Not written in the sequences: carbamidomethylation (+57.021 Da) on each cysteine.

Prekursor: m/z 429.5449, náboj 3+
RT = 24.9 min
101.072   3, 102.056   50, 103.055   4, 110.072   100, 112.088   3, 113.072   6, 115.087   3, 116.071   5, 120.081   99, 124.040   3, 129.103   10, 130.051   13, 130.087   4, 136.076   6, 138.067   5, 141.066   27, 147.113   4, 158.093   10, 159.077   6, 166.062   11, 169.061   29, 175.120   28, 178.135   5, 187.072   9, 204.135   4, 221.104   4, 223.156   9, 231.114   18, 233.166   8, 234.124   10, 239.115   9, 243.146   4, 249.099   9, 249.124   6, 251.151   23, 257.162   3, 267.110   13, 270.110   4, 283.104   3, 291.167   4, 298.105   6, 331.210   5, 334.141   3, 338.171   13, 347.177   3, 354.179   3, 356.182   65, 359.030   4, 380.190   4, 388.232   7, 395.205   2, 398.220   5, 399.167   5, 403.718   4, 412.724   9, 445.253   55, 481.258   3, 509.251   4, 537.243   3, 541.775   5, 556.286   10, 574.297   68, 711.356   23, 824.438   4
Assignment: EGEFLHEGGGVR (almost certain)
Mods: none; Calculated mass: 1285.6051 Da; Matched intensity: 76%; Protein match: Fibrinogen alpha chain (FGA, P14452); Position in protein: 3-14; Organism: Equus caballus
Peak assignments:
101.072   3 unassigned, 102.056   50 a1+, 103.055   4 unassigned, 110.072   100 imm H, 112.088   3 imm R-NH3, 113.072   6 unassigned, 115.087   3 unassigned, 116.071   5 unassigned, 120.081   99 imm F, 124.040   3 unassigned, 129.103   10 unassigned, 130.051   13 unassigned, 130.087   4 unassigned, 136.076   6 unassigned, 138.067   5 unassigned, 141.066   27 unassigned, 147.113   4 unassigned, 158.093   10 y1-NH3+, 159.077   6 a2+, 166.062   11 unassigned, 169.061   29 b2-H2O+, 175.120   28 y1+, 178.135   5 unassigned, 187.072   9 b2+, 204.135   4 unassigned, 221.104   4 unassigned, 223.156   9 internal-LH-CO, 231.114   18 unassigned, 233.166   8 unassigned, 234.124   10 unassigned, 239.115   9 internal-HE-CO, 243.146   4 unassigned, 249.099   9 internal-HE-H2O, 249.124   6 unassigned, 251.151   23 internal-LH, 257.162   3 y2-NH3+, 267.110   13 internal-HE, 270.110   4 unassigned, 283.104   3 unassigned, 291.167   4 unassigned, 298.105   6 b3-H2O+, 331.210   5 y3+, 334.141   3 internal-GEF, 338.171   13 unassigned, 347.177   3 y7-H2O++, 354.179   3 unassigned, 356.182   65 y7++, 359.030   4 unassigned, 380.190   4 unassigned, 388.232   7 y4+, 395.205   2 unassigned, 398.220   5 internal-FLH, 399.167   5 unassigned, 403.718   4 y8-H2O++, 412.724   9 y8++, 445.253   55 y5+, 481.258   3 unassigned, 509.251   4 unassigned, 537.243   3 unassigned, 541.775   5 y10-H2O++, 556.286   10 y6-H2O+, 574.297   68 y6+, 711.356   23 y7+, 824.438   4 y8+

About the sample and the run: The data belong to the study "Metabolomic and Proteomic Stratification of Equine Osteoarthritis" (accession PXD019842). The sample was taken from Equus caballus. Synovial fluid treated with hyaluronidase and filtered; native or ProteoMiner-depleted; trypsin (plus Lys-C for depleted) digestion; nanoLC Q Exactive, 60, 90 or 120 min gradients. Sample details: material: synovial fluid; extract: native (no depletion). Proteolysis: trypsin. Data were collected on Q Exactive.